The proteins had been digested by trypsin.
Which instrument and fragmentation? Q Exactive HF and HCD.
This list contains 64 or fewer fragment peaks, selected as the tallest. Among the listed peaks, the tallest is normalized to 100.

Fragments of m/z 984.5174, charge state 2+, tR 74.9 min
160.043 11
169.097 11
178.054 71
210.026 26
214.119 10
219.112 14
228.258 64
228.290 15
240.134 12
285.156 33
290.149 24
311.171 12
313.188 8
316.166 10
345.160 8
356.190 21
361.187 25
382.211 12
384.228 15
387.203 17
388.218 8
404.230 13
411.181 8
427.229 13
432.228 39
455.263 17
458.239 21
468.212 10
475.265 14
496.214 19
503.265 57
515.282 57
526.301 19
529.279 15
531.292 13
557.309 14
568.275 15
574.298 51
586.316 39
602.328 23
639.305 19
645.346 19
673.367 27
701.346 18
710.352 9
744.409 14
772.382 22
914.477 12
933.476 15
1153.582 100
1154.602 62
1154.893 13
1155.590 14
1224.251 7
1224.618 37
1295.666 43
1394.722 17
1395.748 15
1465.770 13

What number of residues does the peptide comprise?
The peptide is 23 residues long.

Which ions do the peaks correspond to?
1153.582	y(13)+
503.265	b(6)+
515.282	y(5)+
574.298	b(7)+
1295.666	y(15)+
586.316	y(6)+
432.228	b(5)+
1224.618	y(14)+
285.156	int(AAAA)
673.367	b(8)+
361.187	b(4)+
290.149	b(3)+
772.382	y(8)+
701.346	y(7)+
1394.722	y(16)+
219.112	b(2)+
744.409	b(9)+
475.265	a(6)+
404.230	a(5)+
1465.770	y(17)+
311.171	int(AAPA)
382.211	int(PAAAA)
240.134	int(AAP)
169.097	int(AP)
214.119	int(AAA)
313.188	int(AAAV)

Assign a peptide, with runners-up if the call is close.
FAAAAAAVAAPAAAAADAPAAEK 99%